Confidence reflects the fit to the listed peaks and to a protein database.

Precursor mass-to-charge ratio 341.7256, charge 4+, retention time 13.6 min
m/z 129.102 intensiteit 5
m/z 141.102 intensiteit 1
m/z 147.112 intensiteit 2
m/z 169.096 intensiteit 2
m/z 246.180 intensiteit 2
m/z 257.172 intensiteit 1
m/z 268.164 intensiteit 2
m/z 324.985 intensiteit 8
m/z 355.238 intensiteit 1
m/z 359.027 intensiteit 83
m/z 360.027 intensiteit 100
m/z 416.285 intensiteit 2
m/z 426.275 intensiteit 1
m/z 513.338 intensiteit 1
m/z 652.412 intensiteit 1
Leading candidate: AKGKKVAPAPAVVK
Certainty: fairly high
PTMs: none
Monoisotopic mass: 1362.8711 Da
Precursor error: +1.6 ppm
Matched intensity: 6%
Backbone bonds with an ion: 4 of 13
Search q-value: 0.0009
Order taken from the database: A1-A9, A11-V12
Ion assignments: y1-H2O = 129.10, y1 = 147.11, y2 = 246.18, y4 = 416.29, b9^2 = 426.28

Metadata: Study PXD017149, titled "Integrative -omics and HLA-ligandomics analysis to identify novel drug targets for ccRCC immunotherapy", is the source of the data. Species of origin: Homo sapiens. Experimental condition: material: tumor tissue; clinical group: clear cell renal cell carcinoma; extract: HLA class II peptides (Tü39 and L243 immunoprecipitation). The peptides under study were measured in the absence of a protease digestion step. Run on LTQ Orbitrap, fragmented with HCD.